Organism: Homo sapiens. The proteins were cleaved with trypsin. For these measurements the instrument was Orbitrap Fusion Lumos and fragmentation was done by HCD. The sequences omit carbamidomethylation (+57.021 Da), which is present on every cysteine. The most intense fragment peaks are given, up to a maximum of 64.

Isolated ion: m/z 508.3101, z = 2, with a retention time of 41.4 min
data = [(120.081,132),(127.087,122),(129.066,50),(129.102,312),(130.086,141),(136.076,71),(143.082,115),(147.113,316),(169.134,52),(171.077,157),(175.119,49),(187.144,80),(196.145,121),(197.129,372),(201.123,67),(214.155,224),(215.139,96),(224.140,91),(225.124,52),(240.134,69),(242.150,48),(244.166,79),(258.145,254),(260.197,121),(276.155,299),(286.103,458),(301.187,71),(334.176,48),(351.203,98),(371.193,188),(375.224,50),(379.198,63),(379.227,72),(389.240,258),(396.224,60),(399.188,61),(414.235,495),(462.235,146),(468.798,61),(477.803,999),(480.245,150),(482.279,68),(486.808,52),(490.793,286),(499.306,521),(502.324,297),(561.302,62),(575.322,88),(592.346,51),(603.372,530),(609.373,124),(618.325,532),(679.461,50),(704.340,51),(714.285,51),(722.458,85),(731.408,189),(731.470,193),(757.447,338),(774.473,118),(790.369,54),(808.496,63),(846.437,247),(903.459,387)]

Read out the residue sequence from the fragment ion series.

With a charge of 2+, the precursor at m/z 508.3101 amounts to 1014.606 Da as a neutral molecule.

y-ion series, C-terminus onward, starting at 19.018 (water plus a proton):
y1 147.113: +128.095 = K
y2 276.155: +129.042 = E
y3 389.240: +113.085 = L/I
y4 502.324: +113.084 = L/I
y5 603.372: +101.048 = T
y6 774.473: +171.101 = K(+43.01)
Final y -> MH+: 241.14 = perhaps L/I + Q (order unknown)

Partial sequence: (241.14 Da)K(carb)TLLEK. Any L could be I.

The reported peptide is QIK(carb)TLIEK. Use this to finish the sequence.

241.14 Da is QI, whose residues add up to 241.143.
Whole peptide: calculated 1014.607 Da, measured 1014.606.

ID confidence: 90%
Labelled peaks: 129.102: y1-H2O; 130.086: y1-NH3; 147.113: y1; 214.155: a2; 224.140: b2-H2O; 225.124: b2-NH3; 242.150: b2; 258.145: y2-H2O; 276.155: y2; 379.227: y6-NH3++; 389.240: y3; 396.224: b3-NH3; 499.306: prec-H2O++; 502.324: y4; 603.372: y5; 609.373: b5-H2O; 722.458: b6-H2O; 757.447: y6-NH3; 774.473: y6